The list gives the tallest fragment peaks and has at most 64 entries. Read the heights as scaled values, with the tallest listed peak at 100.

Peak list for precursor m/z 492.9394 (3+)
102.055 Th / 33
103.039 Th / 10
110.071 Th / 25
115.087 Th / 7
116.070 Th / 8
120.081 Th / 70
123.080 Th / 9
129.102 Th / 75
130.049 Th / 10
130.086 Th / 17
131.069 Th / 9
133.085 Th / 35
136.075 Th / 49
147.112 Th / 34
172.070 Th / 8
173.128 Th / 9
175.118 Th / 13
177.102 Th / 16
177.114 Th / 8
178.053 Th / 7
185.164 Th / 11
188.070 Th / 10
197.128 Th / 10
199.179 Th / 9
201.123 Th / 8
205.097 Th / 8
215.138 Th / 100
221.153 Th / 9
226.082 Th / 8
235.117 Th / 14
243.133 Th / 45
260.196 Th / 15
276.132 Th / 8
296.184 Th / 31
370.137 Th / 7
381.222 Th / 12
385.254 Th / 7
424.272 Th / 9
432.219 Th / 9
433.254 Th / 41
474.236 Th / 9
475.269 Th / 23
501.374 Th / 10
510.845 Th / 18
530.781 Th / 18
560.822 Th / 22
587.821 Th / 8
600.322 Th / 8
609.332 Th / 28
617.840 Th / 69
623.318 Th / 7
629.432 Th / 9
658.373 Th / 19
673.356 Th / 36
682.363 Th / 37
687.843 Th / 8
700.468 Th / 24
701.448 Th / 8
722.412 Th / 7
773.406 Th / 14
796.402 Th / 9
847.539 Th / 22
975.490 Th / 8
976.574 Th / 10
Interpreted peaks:
ion	m/z
y1	147.112
y2	260.196
y4	501.374
y5	629.432
y6	700.468
y7	847.539
y7^2	424.272
y8	976.574
y10^2	560.822
y11^2	617.840
y12^2	682.363
b2	243.133
y1-H2O	129.102
y1-NH3	130.086
y11-NH3^2	609.332
y12-H2O^2	673.356
a2	215.138
internal NG	172.070
imm. E	102.055
imm. F	120.081
Peptide: IENGSEFAQKLLK - very high, 99%
Modifications: none; Monoisotopic mass: 1475.7984 Da; Mass error: -1.4 ppm; Explained intensity: 54%; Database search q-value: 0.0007; From protein: Extracellular glycoprotein lacritin (LACRT, Q9GZZ8); Residues: 117-129; Taxon: Homo sapiens; Precursor neutral mass: 1475.796 Da; Cleavage: one end was not made by the enzyme

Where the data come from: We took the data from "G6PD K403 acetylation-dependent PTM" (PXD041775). Taxonomy: Homo sapiens. The digesting enzyme was trypsin. These are HCD spectra acquired on Q Exactive.